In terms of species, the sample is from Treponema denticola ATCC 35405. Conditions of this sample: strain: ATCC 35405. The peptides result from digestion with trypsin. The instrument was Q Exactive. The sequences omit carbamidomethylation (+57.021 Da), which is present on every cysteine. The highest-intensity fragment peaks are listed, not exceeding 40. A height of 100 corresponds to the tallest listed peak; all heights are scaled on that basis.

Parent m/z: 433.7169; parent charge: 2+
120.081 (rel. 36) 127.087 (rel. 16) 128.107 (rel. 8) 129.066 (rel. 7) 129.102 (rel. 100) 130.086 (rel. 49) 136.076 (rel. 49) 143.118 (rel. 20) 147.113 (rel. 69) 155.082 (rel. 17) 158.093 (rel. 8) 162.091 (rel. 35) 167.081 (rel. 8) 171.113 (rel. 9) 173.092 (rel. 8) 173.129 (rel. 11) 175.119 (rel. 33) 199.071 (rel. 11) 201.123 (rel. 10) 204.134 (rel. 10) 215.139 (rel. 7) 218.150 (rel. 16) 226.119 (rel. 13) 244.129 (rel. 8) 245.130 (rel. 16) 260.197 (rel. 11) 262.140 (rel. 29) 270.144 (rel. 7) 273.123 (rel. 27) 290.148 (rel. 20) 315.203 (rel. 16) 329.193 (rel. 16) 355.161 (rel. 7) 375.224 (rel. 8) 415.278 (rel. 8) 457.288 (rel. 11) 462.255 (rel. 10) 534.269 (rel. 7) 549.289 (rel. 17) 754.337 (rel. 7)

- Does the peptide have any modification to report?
  Yes, the peptide carries an acetaldehyde adduct on the N-terminus.

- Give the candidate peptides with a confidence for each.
  (+26)-QYSSLDK
Conf.: 0.90

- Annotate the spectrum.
  a1 127.087
y1-H2O 129.102
y1-NH3 130.086
immonium Y 136.076
y1 147.113
b1 155.082
y2-H2O 244.129
y2 262.140
a2 290.148
y3 375.224
y4 462.255
y5 549.289

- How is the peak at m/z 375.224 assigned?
  m/z 375.224 is labelled y3, which refers to the last 3 residues (LDK), charge 1+.

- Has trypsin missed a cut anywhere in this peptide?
  Missed sites: 0.

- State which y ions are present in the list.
  y1, y2, y3, y4 and y5.

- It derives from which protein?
  Uncharacterized protein TP-0789 domain-containing protein (TDE_0468, Q73QH5), residues 61 to 67.